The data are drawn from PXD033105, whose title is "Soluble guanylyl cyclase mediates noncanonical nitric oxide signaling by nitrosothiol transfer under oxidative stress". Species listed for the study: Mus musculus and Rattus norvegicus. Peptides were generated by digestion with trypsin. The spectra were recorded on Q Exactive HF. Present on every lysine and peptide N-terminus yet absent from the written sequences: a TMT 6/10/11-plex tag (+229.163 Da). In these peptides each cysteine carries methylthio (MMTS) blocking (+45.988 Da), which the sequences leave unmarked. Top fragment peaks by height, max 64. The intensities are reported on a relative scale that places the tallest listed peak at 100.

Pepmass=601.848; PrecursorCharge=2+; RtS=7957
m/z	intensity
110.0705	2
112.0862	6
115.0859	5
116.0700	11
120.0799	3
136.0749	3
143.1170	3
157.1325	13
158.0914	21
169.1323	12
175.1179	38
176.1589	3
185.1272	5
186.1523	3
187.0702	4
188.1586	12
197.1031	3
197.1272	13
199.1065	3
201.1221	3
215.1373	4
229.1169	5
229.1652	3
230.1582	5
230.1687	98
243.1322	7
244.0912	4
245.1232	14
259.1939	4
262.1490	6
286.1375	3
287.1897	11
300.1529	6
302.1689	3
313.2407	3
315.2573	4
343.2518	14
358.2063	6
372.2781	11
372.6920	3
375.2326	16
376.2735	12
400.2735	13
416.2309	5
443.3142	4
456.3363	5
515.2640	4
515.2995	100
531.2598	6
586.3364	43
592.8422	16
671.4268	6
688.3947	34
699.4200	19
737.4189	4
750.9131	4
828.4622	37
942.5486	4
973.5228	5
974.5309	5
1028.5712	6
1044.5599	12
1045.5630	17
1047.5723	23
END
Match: GLDAIELSR (prob. 0.99)
Calculated monoisotopic mass: 1201.6869 Da; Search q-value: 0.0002; Protein: Leucine-rich PPR motif-containing protein, mitochondrial (Lrpprc, Q5SGE0); Location: 1166-1174; Observed mass: 1201.681 Da; Order taken from the database: none
Annotated peaks: {"515.2995": "b3", "230.1687": "cleaved tag", "586.3364": "b4", "175.1179": "y1", "828.4622": "b6", "688.3947": "y6", "158.0914": "y1-NH3", "699.4200": "b5", "375.2326": "y3", "592.8422": "precursor-H2O^2", "245.1232": "y2-NH3", "400.2735": "b2", "157.1325": "internal-AI-CO", "372.2781": "a2", "287.1897": "b1", "243.1322": "internal-IE", "358.2063": "y3-NH3", "262.1490": "y2", "671.4268": "a5", "1028.5712": "b8", "300.1529": "internal-LDA", "112.0862": "imm. R-NH3", "185.1272": "internal-AI", "229.1169": "internal-LD", "215.1373": "internal-IE-CO", "259.1939": "a1", "187.0702": "internal-DA", "201.1221": "internal-LS"}